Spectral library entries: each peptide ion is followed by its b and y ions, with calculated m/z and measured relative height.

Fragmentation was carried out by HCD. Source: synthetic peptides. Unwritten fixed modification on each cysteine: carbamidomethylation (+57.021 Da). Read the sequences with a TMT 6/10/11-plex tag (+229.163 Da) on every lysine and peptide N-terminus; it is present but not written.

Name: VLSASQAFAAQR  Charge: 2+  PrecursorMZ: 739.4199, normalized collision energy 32
175.119	40	y1
329.239	80	b1
374.215	5	y3
442.323	38	b2
445.252	4	y4
529.355	22	b3
592.320	5	y5
600.392	15	b4
663.357	10	y6
687.424	10	b5
791.416	8	y7
815.482	19	b6
878.448	24	y8
886.520	34	b7
949.485	23	y9
1033.588	20	b8
1036.517	64	y10
1104.625	22	b9
1149.601	100	y11
1175.662	18	b10
1303.721	10	b11

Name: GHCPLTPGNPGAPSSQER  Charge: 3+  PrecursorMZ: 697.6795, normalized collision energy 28
292.644	17	b3^2+
341.171	10	b4^2+
352.172	17	y6^2+
397.713	46	b5^2+
424.251	10	b2
448.237	44	b6^2+
464.728	58	y9^2+
496.763	4	b7^2+
521.749	6	y10^2+
525.274	12	b8^2+
582.295	48	b9^2+
584.281	40	b3
598.786	88	y12^2+
659.332	15	b11^2+
694.851	17	b12^2+
703.337	90	y6
754.379	4	y15^2+
774.374	15	y7
794.418	19	b5
831.396	21	y8
895.466	85	b6
928.448	100	y9
1042.491	6	y10
1099.513	10	y11
1163.583	27	b9
1196.565	77	y12
1297.613	10	y13

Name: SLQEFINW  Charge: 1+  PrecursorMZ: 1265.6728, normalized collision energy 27
317.202	7	b1
319.140	1	y2
430.286	14	b2
558.345	29	b3
687.387	53	b4
834.456	91	b5
836.394	1	y6
947.540	100	b6
949.478	1	y7
1061.583	62	b7

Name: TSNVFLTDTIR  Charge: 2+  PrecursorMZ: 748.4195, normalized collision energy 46
175.119	96	y1
288.203	17	y2
331.218	20	b1
389.251	65	y3
418.250	25	b2
532.293	100	b3
605.325	5	y5
631.361	77	b4
718.409	3	y6
778.430	32	b5
865.478	6	y7
891.514	6	b6
964.546	2	y8
1078.589	2	y9
1107.588	4	b8
1165.621	3	y10

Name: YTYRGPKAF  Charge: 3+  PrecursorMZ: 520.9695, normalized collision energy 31
166.086	22	y1
237.123	19	y2
346.221	9	y4^2+
374.731	7	y5^2+
393.234	29	b1
407.226	72	b4^2+
435.737	11	b5^2+
452.782	3	y6^2+
494.281	58	b2
534.314	24	y7^2+
584.837	47	y8^2+
594.381	17	y3
657.345	44	b3
691.434	41	y4
748.456	100	y5

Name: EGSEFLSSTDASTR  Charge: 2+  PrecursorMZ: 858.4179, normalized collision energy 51
175.119	80	y1
276.167	12	y2
359.213	39	b1
363.199	7	y3
416.234	34	b2
434.236	54	y4
503.266	41	b3
549.263	3	y5
632.309	100	b4
650.310	1	y6
737.342	2	y7
779.377	37	b5
824.374	1	y8
892.461	4	b6
979.493	1	b7

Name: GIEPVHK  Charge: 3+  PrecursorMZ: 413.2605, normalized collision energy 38
257.171	55	y2^2+
287.192	8	b1
306.705	4	y3^2+
376.276	73	y1
400.276	39	b2
513.335	53	y2
529.318	100	b3
612.403	6	y3
626.371	17	b4
709.456	3	y4
725.440	11	b5